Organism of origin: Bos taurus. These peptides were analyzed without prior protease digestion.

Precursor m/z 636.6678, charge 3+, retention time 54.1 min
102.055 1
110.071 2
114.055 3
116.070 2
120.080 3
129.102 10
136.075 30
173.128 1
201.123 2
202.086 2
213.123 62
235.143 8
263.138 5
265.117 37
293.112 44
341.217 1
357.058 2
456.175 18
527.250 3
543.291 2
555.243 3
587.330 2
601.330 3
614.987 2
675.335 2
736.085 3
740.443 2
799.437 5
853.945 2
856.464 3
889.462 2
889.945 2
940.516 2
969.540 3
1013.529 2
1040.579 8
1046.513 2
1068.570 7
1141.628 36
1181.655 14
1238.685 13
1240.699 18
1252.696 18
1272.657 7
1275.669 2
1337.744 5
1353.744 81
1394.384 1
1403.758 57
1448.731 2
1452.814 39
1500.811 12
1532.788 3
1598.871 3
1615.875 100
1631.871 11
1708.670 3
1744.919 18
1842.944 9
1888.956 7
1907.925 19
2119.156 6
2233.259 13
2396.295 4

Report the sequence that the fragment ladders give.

The 3+ precursor at m/z 636.6678 corresponds to a neutral mass of 1906.982 Da.

With water plus a proton (19.018) as the starting point, the y ladder from the C-terminus reads:
y1 116.070: +97.052 = P
y2 213.123: +97.053 = P
y3 341.217: +128.094 = K
y? 940.516: +599.299 = a gap, not read here
y? 1068.570: +128.054 = Q
y? 1181.655: +113.085 = L/I
y? 1252.696: +71.041 = A
y? 1353.744: +101.048 = T
y? 1452.814: +99.070 = V
y? 1615.875: +163.061 = Y
y? 1744.919: +129.044 = E
What is left from the last y ion to MH+: 163.07 = Y

b series, read from the N-terminus, beginning at a proton (1.007):
b2 293.112: +292.105 = maybe E + Y; order not shown
b3 456.175: +163.063 = Y
b4 555.243: +99.068 = V

Partial sequence: YEYVTALQ[599.299 Da]KPP. L is written for L/I.

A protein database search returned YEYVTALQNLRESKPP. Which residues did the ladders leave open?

- NLRES: calculated 599.303, observed 599.299
Calculated mass 1906.979 Da; observed 1906.982 Da.

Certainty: high
Identified fragments: 102.055 [E immonium] | 116.070 [y(1)] | 136.075 [Y immonium] | 173.128 [int. VT-CO] | 201.123 [int. VT] | 213.123 [y(2)] | 235.143 [int. YV-CO] | 263.138 [int. YV] | 265.117 [a(2)] | 293.112 [b(2)] | 341.217 [y(3)] | 456.175 [b(3)] | 527.250 [a(4)] | 555.243 [b(4)] | 799.437 [y(14)-H2O(2+)] | 940.516 [y(8)] | 1068.570 [y(9)] | 1181.655 [y(10)] | 1252.696 [y(11)] | 1353.744 [y(12)] | 1452.814 [y(13)] | 1615.875 [y(14)] | 1744.919 [y(15)]